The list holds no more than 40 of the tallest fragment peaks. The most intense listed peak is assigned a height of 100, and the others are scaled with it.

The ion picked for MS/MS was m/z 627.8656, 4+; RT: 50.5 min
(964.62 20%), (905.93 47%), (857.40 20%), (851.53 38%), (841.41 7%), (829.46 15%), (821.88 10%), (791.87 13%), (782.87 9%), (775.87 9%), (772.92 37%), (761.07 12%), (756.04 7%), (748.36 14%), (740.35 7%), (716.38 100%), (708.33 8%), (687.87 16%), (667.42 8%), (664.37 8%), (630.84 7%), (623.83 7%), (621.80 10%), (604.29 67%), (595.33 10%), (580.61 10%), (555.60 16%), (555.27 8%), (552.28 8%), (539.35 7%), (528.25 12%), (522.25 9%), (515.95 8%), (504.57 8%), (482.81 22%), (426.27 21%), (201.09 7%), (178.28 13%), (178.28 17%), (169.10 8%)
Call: LAGKPLSIALLGNAAEVHHTLLNR
Conf.: 90%
Modifications: none
Chemical formula: C112H190N34O31
Mass error: -0.1 ppm
Bonds covered: 7 of 23
From protein: Urocanate hydratase (hutU, P25503)
Taxon: Bacillus subtilis
Order not shown by the fragments: L1-S7, I8-A9, A15-R24
Marked peaks: 716.38 (y(13)²⁺), 851.53 (b(9)), 772.92 (y(14)²⁺), 482.81 (b(10)²⁺), 426.27 (b(9)²⁺), 964.62 (b(10)), 687.87 (y(12)²⁺), 829.46 (y(15)²⁺), 595.33 (y(10)²⁺), 667.42 (b(7)), 630.84 (y(11)²⁺), 539.35 (b(11)²⁺), 201.09 (int AE)

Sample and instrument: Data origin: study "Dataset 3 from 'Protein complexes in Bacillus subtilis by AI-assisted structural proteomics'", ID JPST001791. Sample organism: Bacillus subtilis subsp. subtilis str. 168. In-cell crosslinking mass spectrometry with the cleavable crosslinker DSSO was used to map protein-protein interactions in Bacillus subtilis. For this dataset the soluble proteome of crosslinked cells was separated by protein size exclusion chromatography into pools, each digested, with crosslinked peptides enriched and fractionated by cation exchange and peptide size exclusion chromatography before LC-MS; results were used to validate AlphaFold-Multimer models. Conditions of this sample: strain: 168; material: cells, soluble proteome; treatment: in-cell crosslinking with DSSO; extract: crosslinked peptides enriched by cation exchange and size exclusion chromatography. Protein cleavage by trypsin. Mass spectrometer: Orbitrap Fusion Lumos.